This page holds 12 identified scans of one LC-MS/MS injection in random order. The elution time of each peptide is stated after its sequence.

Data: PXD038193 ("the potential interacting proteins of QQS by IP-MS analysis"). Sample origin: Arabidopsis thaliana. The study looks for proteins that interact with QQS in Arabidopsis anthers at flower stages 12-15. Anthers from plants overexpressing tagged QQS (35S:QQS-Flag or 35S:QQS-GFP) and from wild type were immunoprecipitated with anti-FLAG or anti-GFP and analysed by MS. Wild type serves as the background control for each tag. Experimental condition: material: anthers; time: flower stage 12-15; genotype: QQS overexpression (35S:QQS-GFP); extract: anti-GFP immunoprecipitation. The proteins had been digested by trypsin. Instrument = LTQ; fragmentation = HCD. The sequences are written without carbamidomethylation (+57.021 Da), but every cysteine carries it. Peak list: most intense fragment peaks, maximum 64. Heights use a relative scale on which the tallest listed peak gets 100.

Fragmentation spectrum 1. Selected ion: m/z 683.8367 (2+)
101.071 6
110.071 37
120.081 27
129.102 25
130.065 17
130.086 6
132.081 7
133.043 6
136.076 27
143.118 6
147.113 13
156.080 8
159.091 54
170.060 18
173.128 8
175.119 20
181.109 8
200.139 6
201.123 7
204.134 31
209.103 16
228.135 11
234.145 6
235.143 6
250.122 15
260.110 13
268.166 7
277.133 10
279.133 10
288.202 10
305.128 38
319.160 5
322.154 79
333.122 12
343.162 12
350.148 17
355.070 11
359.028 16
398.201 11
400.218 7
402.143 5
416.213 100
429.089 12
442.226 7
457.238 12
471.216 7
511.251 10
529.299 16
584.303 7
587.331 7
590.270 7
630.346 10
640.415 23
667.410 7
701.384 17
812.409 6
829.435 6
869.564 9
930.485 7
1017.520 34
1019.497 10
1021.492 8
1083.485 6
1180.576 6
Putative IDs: {"WYSTQATLPDGK": "99%"}
Annotation: y1 147.113 | y2 204.134 | y3 319.160 | y4 416.213 | y5 529.299 | y6 630.346 | y7 701.384 | y8 829.435 | y9 930.485 | y10 1017.520 | y11 1180.576 | b2 350.148 | y1-H2O 129.102 | y1-NH3 130.086 | y4-H2O 398.201 | y8-NH3 812.409 | y9-NH3++ 457.238 | a2 322.154 | imm Q 101.071 | imm Y 136.076 | imm W 159.091
RT (min): 26.1

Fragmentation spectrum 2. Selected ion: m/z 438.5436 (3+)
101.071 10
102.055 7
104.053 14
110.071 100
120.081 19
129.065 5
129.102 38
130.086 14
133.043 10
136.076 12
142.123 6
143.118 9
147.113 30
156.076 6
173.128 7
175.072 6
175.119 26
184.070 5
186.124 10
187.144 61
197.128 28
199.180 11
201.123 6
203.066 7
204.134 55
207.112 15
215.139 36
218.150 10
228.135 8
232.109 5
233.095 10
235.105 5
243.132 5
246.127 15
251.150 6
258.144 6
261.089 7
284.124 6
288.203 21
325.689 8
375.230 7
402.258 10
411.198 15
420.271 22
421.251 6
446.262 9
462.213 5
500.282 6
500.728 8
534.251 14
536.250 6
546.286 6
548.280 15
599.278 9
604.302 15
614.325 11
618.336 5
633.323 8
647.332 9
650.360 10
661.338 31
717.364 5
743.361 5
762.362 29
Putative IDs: {"ELACQIHDEAK": "99%"}
Annotation: y1 147.113 | y2 218.150 | y5 599.278 | y8++ 500.728 | y9++ 536.250 | b2 243.132 | y1-H2O 129.102 | y1-NH3 130.086 | y2-NH3 201.123 | a1 102.055 | a2 215.139 | imm Q 101.071 | imm H 110.071 | imm C(cam) 133.043
RT (min): 11.2

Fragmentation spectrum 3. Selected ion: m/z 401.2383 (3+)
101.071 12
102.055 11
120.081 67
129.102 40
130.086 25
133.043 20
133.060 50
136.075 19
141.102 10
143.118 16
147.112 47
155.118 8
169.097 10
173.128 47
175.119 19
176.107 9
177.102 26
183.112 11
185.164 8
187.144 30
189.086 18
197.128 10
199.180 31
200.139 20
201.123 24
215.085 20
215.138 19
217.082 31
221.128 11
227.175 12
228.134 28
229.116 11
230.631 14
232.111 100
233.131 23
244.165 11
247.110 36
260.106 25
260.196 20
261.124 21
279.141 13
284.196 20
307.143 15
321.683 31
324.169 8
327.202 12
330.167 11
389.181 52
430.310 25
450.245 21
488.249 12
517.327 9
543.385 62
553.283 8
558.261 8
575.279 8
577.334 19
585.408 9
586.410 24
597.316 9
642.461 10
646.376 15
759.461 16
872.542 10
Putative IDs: {"LSELLEELKK": "90%", "LSELLGIEVTK": "10%"}
Another sequence also explains some of the peaks.
Annotation for the first candidate: y1 147.112 | y4 517.327 | y5 646.376 | y6 759.461 | y7 872.542 | b2 201.123 | b3 330.167 | y1-H2O 129.102 | y1-NH3 130.086 | b2-H2O 183.112 | a2 173.128 | imm E 102.055
RT (min): 35.4

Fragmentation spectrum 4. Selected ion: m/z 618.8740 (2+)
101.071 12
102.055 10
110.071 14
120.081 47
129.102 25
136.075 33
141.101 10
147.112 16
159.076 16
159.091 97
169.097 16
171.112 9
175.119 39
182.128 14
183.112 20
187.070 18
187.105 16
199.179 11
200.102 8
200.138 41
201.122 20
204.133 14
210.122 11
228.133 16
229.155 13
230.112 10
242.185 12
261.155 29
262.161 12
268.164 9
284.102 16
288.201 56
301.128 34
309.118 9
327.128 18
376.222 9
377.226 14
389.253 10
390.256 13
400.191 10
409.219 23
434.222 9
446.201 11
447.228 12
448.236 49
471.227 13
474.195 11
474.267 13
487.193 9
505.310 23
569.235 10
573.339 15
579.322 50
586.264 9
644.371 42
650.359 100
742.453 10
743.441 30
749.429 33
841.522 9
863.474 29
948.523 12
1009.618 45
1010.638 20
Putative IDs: {"QVPAVQLNVIR": "98%"}
Annotation: y1 175.119 | y2 288.201 | y6 742.453 | y7 841.522 | y9 1009.618 | y9++ 505.310 | b2 228.133 | b2-H2O 210.122 | a1 101.071 | a2 200.138
RT (min): 37.9

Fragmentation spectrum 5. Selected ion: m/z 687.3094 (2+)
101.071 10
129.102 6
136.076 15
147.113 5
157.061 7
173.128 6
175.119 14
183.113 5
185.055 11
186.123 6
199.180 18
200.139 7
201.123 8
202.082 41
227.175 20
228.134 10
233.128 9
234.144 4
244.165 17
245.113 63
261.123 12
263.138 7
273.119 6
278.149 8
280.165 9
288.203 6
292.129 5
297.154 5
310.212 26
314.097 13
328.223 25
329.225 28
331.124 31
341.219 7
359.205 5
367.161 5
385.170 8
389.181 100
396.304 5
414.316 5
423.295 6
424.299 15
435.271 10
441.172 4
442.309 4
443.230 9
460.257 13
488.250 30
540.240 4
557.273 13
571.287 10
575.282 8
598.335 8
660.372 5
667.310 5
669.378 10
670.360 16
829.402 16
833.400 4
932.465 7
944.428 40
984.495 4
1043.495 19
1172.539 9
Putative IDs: {"SNEVDCAYFLR": "99%"}
Annotation: y1 175.119 | y2 288.203 | y3 435.271 | y4 598.335 | y6 829.402 | y7 944.428 | y8 1043.495 | y9 1172.539 | b2 202.082 | b3 331.124 | b2-NH3 185.055 | b3-NH3 314.097 | imm Y 136.076
RT (min): 34.6

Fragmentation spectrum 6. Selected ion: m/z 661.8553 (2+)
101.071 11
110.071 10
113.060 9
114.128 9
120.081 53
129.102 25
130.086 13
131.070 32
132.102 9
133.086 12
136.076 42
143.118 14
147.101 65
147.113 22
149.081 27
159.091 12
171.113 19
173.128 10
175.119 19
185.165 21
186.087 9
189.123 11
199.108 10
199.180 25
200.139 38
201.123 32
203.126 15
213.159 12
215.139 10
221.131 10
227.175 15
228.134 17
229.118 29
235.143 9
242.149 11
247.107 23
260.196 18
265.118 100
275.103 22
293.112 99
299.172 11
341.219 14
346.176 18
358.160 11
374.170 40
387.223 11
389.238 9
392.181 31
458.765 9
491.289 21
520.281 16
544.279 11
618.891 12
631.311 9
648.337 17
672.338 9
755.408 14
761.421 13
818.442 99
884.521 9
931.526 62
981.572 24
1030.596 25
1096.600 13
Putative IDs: {"EYVLGLQMELK": "99%"}
Annotation: y1 147.113 | y2 260.196 | y3 389.238 | y4 520.281 | y5 648.337 | y6 761.421 | y7 818.442 | y8 931.526 | y9 1030.596 | b2 293.112 | b3 392.181 | y1-H2O 129.102 | y1-NH3 130.086 | y5-NH3 631.311 | b2-H2O 275.103 | b3-H2O 374.170 | b5-H2O 544.279 | a2 265.118 | int. LG-CO 143.118 | int. LG 171.113 | int. VL-CO 185.165 | int. VL 213.159 | int. LQ 242.149 | int. GLQ 299.172 | imm Q 101.071 | imm Y 136.076
RT (min): 49.2

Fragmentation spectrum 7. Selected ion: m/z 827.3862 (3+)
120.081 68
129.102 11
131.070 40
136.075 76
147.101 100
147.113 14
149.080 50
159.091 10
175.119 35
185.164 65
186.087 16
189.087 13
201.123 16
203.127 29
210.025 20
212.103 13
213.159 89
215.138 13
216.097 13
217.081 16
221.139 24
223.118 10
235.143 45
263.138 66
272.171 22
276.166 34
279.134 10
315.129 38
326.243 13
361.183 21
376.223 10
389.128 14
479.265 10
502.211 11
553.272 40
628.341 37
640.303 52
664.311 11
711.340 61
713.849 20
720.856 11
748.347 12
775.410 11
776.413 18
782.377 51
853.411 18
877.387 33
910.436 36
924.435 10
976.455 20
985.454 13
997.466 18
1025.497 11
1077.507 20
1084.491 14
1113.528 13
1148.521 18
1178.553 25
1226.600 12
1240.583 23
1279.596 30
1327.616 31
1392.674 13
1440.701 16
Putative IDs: {"SEGDLLQNGAYFTSSGAAASGSYAR": "99%"}
Annotation: y1 175.119 | y5 553.272 | y6 640.303 | y7 711.340 | y8 782.377 | y9 853.411 | y10 910.436 | y11 997.466 | y12 1084.491 | y15++ 748.347 | b2 217.081 | b4 389.128 | b5 502.211 | b10 985.454 | b11 1148.521 | a2 189.087 | int. SGA 216.097 | imm F 120.081 | imm Y 136.075
RT (min): 41.7

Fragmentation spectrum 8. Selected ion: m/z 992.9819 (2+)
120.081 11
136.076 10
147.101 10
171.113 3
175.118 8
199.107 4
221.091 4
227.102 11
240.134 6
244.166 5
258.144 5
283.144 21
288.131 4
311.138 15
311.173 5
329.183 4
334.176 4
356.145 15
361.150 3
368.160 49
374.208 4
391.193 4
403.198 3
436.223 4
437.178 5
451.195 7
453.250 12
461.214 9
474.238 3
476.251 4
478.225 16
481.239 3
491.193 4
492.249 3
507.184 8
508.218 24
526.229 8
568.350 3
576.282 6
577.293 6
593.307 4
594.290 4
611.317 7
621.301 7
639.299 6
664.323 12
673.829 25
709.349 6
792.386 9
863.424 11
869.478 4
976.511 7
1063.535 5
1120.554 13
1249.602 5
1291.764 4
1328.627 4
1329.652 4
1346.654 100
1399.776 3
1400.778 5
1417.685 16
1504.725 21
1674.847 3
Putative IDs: {"FYGLSAPEGSLAQSVSSER": "99%"}
Annotation: y1 175.118 | y3 391.193 | y4 478.225 | y5 577.293 | y6 664.323 | y7 792.386 | y8 863.424 | y9 976.511 | y10 1063.535 | y11 1120.554 | y12 1249.602 | y13 1346.654 | y13++ 673.829 | y14 1417.685 | y14++ 709.349 | y15 1504.725 | b2 311.138 | b3 368.160 | b4 481.239 | y13-H2O 1328.627 | b6-H2O 621.301 | a2 283.144 | a4 453.250 | int. GL 171.113 | int. PE-CO 199.107 | int. YG 221.091 | int. PE 227.102 | int. GLS-H2O 240.134 | int. GLS 258.144 | int. GLSA 329.183 | int. YGL 334.176 | imm F 120.081 | imm Y 136.076
RT (min): 42.8

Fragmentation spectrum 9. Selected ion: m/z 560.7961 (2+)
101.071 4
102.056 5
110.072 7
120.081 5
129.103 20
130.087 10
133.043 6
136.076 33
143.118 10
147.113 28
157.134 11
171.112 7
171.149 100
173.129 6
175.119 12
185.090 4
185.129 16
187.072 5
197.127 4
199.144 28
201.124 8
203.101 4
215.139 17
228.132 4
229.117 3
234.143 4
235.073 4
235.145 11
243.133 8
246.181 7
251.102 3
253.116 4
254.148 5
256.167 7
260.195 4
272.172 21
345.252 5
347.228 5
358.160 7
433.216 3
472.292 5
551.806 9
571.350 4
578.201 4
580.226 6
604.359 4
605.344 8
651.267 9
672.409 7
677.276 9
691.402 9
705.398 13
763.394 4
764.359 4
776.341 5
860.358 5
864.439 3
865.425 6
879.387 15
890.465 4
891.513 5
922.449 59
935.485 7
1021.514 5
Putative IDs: {"VVGCSCLVVK": "99%"}
Annotation: y1 147.113 | y2 246.181 | y3 345.252 | y6 705.398 | y7 865.425 | y7++ 433.216 | y8 922.449 | y9 1021.514 | b2 199.144 | b3 256.167 | b7 776.341 | y1-H2O 129.103 | y1-NH3 130.087 | a2 171.149 | imm C(cam) 133.043
RT (min): 21.0

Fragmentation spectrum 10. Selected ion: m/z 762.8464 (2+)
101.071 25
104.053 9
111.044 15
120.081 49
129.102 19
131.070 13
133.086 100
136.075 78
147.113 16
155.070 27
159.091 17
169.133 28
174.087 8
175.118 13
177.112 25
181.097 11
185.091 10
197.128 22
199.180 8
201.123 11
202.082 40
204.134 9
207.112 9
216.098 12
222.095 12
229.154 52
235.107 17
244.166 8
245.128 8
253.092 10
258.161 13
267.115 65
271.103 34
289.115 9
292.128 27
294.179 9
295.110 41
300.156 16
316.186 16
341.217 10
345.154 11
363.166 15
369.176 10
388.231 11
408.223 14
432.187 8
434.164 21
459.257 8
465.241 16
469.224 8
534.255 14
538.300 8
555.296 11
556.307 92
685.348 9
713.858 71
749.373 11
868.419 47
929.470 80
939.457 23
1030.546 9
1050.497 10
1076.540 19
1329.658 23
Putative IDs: {"MYYQAPSEFGFGK": "99%"}
Annotation: y1 147.113 | y2 204.134 | y4 408.223 | y5 555.296 | y8 868.419 | y9 939.457 | y10++ 534.255 | b2 295.110 | y1-H2O 129.102 | y10-NH3 1050.497 | a2 267.115 | int. YQA 363.166 | imm Q 101.071 | imm M 104.053 | imm F 120.081 | imm Y 136.075
RT (min): 40.9

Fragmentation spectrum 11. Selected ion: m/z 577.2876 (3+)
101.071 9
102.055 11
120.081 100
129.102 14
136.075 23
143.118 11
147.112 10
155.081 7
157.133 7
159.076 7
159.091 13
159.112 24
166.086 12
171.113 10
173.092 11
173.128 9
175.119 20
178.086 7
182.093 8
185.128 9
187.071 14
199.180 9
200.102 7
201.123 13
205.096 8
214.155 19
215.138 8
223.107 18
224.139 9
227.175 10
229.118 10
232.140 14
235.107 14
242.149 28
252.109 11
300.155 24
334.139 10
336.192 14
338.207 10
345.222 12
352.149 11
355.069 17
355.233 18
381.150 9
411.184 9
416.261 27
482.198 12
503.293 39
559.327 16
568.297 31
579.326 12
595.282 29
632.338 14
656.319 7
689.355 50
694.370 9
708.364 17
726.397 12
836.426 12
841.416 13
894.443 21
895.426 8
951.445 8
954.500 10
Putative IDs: {"NHETLIADFGESAIGR": "99%"}
Annotation: y1 175.119 | y2 232.140 | y3 345.222 | y4 416.261 | y5 503.293 | y6 632.338 | y7 689.355 | y8 836.426 | y9 951.445 | y11++ 568.297 | b2 252.109 | b3 381.150 | b4 482.198 | b5 595.282 | b6 708.364 | int. IG-CO 143.118 | int. IA-CO 157.133 | int. SA 159.076 | int. IG 171.113 | int. IA 185.128 | int. AD 187.071 | int. LI-CO 199.180 | int. FG 205.096 | int. TL 215.138 | int. LI 227.175 | int. AIG 242.149 | int. IAD 300.155 | int. ADF 334.139 | imm E 102.055 | imm F 120.081
RT (min): 41.6

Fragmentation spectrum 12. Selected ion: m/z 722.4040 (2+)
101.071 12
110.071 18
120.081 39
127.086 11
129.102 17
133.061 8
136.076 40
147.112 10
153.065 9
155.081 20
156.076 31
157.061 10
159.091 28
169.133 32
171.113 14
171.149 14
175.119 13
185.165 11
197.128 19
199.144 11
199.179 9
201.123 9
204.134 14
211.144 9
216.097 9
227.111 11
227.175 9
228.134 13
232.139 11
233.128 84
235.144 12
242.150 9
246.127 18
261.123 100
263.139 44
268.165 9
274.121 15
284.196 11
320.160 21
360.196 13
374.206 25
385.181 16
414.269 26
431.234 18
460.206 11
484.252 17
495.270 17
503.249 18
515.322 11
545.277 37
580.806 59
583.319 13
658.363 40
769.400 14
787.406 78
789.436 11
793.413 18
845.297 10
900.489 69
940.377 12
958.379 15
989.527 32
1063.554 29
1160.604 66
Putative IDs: {"LGIPYIELNAQGR": "99%"}
Annotation: y1 175.119 | y2 232.139 | y3 360.196 | y4 431.234 | y5 545.277 | y6 658.363 | y7 787.406 | y8 900.489 | y9 1063.554 | y10 1160.604 | y10++ 580.806 | b2 171.113 | b3 284.196 | y7-H2O 769.400 | int. GIP 268.165 | int. IPY 374.206 | int. PYIE 503.249 | imm Q 101.071 | imm Y 136.076
RT (min): 48.9